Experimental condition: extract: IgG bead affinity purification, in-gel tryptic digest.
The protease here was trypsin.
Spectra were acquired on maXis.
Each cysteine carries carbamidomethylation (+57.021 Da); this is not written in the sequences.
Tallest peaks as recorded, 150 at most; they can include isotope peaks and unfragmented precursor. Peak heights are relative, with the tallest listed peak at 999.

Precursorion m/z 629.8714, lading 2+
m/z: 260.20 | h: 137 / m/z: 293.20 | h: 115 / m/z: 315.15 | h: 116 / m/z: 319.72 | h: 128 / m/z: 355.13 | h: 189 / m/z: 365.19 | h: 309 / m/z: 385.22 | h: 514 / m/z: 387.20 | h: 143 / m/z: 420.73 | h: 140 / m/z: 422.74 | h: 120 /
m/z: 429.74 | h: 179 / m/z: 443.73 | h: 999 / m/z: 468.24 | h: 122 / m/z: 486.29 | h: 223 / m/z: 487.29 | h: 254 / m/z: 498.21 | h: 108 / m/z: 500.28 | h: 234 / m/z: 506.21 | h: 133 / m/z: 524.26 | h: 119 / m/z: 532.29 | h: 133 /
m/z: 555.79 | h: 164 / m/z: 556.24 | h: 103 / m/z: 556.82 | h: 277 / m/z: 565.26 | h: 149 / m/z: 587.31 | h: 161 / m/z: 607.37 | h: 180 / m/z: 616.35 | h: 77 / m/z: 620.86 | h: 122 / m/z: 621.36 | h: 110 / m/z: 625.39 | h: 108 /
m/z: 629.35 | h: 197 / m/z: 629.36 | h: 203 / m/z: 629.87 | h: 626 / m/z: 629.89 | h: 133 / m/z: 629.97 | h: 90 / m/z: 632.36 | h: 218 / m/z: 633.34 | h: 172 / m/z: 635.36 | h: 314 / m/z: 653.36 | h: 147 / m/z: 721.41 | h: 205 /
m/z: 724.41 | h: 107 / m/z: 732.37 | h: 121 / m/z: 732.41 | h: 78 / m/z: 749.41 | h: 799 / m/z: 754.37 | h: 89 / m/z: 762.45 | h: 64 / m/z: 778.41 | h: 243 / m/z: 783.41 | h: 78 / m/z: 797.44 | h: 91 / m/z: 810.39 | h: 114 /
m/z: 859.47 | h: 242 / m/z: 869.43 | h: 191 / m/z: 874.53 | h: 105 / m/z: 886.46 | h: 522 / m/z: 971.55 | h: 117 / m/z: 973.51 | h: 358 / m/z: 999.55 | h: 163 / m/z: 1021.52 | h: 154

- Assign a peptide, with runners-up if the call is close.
  RLDLHNHILK
Certainty: confident
Next best: none

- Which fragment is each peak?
  y2 (260.20); b3 (385.22); b7++ (443.73); b8++ (500.28); b9++ (556.82); y5-NH3 (607.37); parent-H2O++ (620.86); parent-H2O++ isotope (621.36); parent++ (629.87); b5 (635.36); a6 (721.41); b6-NH3 (732.37); b6 (749.41); b7-NH3 (869.43); y7 (874.53); b7 (886.46); y8-H2O (971.55); b8 (999.55)

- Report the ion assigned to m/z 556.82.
  That's b9++ at m/z 556.82, in other words the first 9 residues (RLDLHNHIL), charge 2+.